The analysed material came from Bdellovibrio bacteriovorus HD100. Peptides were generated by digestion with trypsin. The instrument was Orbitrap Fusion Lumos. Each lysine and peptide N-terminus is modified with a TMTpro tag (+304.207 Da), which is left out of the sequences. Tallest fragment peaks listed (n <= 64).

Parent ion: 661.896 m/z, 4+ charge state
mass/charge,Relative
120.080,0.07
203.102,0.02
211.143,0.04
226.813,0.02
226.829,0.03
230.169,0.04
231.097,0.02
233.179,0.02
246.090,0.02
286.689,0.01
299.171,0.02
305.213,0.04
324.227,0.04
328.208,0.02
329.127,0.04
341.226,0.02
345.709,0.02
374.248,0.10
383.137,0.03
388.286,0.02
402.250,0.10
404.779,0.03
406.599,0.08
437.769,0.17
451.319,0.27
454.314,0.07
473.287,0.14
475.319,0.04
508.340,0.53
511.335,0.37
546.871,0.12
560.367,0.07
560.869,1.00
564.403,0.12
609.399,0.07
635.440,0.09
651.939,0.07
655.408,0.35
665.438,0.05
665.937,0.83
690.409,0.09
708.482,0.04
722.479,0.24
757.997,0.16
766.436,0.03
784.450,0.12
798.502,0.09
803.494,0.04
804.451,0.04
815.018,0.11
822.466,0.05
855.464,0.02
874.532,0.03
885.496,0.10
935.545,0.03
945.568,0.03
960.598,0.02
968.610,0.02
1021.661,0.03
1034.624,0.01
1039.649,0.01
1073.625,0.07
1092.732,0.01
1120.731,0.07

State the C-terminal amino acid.
Lysine, written K.

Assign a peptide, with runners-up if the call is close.
1. KAVNVPLLANMTEFGK 0.99

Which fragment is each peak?
* 451.32 = y1
* 508.34 = y2
* 655.41 = y3
* 328.21 = y3^2+
* 784.45 = y4
* 885.50 = y5
* 404.78 = b2^2+
* 454.31 = b3^2+
* 1021.66 = b4
* 511.34 = b4^2+
* 1120.73 = b5
* 560.87 = b5^2+
* 609.40 = b6^2+
* 665.94 = b7^2+
* 722.48 = b8^2+
* 758.00 = b9^2+
* 815.02 = b10^2+
* 766.44 = y4-H2O
* 1092.73 = a5
* 203.10 = internal TE-CO
* 211.14 = internal PL
* 231.10 = internal TE
* 246.09 = internal NM
* 299.17 = internal LAN
* 324.23 = internal PLL
* 120.08 = imm(F)
* 305.21 = whole tag
Likely co-fragmented peptide: QSGILAAAGIYALK/3 at m/z 662.08, with y2 564.40, y3 635.44, b4 690.41, y4 798.50, b5 803.49, b6 874.53, b7 945.57, y6 968.61, y7 1039.65, b9 1073.63